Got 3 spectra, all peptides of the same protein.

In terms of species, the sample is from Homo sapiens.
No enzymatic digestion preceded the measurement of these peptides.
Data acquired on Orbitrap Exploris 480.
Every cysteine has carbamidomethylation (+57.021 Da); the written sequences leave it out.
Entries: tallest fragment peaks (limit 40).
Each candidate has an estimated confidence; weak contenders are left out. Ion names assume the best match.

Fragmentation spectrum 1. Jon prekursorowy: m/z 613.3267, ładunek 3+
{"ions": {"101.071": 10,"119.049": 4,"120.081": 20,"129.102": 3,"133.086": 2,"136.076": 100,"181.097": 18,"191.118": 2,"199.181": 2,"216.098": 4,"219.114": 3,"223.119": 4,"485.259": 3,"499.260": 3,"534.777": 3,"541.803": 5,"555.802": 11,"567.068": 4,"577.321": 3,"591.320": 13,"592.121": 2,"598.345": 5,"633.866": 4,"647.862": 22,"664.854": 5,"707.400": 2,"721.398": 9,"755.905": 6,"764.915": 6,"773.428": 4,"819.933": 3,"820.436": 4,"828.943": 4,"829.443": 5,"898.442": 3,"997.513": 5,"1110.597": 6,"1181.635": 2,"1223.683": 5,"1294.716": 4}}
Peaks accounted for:
- 101.071: imm Q
- 120.081: imm F
- 136.076: imm Y
- 191.118: internal AF-CO
- 216.098: internal SQ
- 219.114: internal AF
- 499.260: b9++
- 555.802: b10++
- 647.862: b12++
- 721.398: b13++
- 755.905: b14-H2O++
- 764.915: b14++
- 819.933: b15-H2O++
- 820.436: b15-NH3++
- 828.943: b15++
- 829.443: b15++ M+1
- 898.442: b8
- 997.513: b9
- 1110.597: b10
- 1223.683: b11
- 1294.716: b12
Sequence: GEEHFKGLVLIAFSQY
Conf.: strong

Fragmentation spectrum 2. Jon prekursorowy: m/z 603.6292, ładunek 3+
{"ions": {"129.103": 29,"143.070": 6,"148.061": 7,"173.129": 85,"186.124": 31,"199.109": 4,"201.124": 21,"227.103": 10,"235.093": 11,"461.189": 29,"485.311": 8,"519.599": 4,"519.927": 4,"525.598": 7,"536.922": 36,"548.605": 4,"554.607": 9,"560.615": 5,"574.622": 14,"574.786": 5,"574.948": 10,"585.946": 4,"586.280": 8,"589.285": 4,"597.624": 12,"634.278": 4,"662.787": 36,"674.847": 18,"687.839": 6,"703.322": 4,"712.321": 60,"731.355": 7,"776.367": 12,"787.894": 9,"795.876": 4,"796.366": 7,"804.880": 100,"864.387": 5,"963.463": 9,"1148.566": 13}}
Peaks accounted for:
- 148.061: y1
- 173.129: a2
- 186.124: internal GK
- 199.109: internal PE-CO
- 201.124: b2
- 227.103: internal PE
- 235.093: y2
- 461.189: y4
- 485.311: b5
- 536.922: y14+++
- 589.285: y5
- 597.624: precursor-H2O+++
- 634.278: y10++
- 662.787: y11++
- 674.847: b12++
- 703.322: y12-H2O++
- 712.321: y12++
- 776.367: y13++
- 787.894: b14++
- 795.876: y14-H2O++
- 796.366: y14-NH3++
- 804.880: y14++
Sequence: SLGKVGTRCCTKPESE
Conf.: very strong

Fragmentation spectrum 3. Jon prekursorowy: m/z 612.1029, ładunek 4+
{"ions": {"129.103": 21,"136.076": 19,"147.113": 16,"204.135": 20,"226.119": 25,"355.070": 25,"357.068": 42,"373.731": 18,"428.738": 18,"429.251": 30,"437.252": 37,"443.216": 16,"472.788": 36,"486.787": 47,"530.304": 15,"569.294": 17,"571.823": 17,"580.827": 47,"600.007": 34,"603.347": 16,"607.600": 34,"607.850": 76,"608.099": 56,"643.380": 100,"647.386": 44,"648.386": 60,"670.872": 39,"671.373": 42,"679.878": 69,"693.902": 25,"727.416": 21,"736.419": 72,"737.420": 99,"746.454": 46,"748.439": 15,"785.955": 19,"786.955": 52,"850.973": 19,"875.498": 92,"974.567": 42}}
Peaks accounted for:
- 129.103: y1-H2O
- 136.076: imm Y
- 147.113: y1
- 204.135: y2
- 226.119: internal PQ
- 373.731: y7++
- 428.738: b7-NH3++
- 429.251: y12+++
- 437.252: b7++
- 486.787: b8++
- 530.304: b9++
- 571.823: b10-H2O++
- 580.827: b10++
- 600.007: y17+++
- 607.600: precursor-H2O++++
- 607.850: precursor-NH3++++
- 608.099: precursor-NH3++++ M+1
- 643.380: y12++
- 647.386: y6
- 648.386: b5
- 670.872: b12-H2O++
- 671.373: b12-H2O++ M+1
- 679.878: b12++
- 693.902: y13++
- 736.419: b13++
- 737.420: y14++
- 746.454: y7
- 785.955: b14++
- 786.955: y15++
- 875.498: y8
- 974.567: y9
Sequence: YTRKVPQVSTPTLVEVSRSLGK
Conf.: very strong

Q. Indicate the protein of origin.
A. Albumin (ALB, P02769, Bos taurus).

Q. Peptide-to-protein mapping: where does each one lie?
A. GEEHFKGLVLIAFSQY (39-54), YTRKVPQVSTPTLVEVSRSLGK (434-455), SLGKVGTRCCTKPESE (452-467).

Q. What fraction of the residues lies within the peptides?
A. They cover 50 of 607 residues (8%).